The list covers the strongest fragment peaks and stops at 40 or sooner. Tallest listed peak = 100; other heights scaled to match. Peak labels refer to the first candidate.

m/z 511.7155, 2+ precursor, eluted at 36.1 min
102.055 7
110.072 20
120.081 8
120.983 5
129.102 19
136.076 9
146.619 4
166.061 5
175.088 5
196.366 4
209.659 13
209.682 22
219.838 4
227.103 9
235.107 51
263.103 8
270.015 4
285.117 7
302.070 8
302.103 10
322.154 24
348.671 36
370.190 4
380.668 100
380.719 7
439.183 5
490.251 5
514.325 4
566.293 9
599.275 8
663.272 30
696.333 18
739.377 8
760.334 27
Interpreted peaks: 322.154 [y2+] | 663.272 [y5+] | 760.334 [y6+] | 380.668 [y6++] | 263.103 [b2+] | 599.275 [y5-CH4SO+] | 696.333 [y6-CH4SO+] | 348.671 [y6-CH4SO++] | 235.107 [a2+] | 227.103 [PE internal] | 439.183 [PPED internal] | 102.055 [E immonium] | 120.081 [F immonium]
Ranked matches:
- DFPPEDM(ox)R - highly likely
Monoisotopic mass: 1021.4175 Da
Mass error: -1.0 ppm
Matched intensity: 65%
Cleavages seen: 3 of 7
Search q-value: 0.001
Observed mass: 1021.416 Da

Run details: The origin of the sample is Arabidopsis thaliana. The sample: strain: Columbia-0; genotype: wild type. Protein cleavage by trypsin. Instrument: Q Exactive HF; fragmentation: HCD.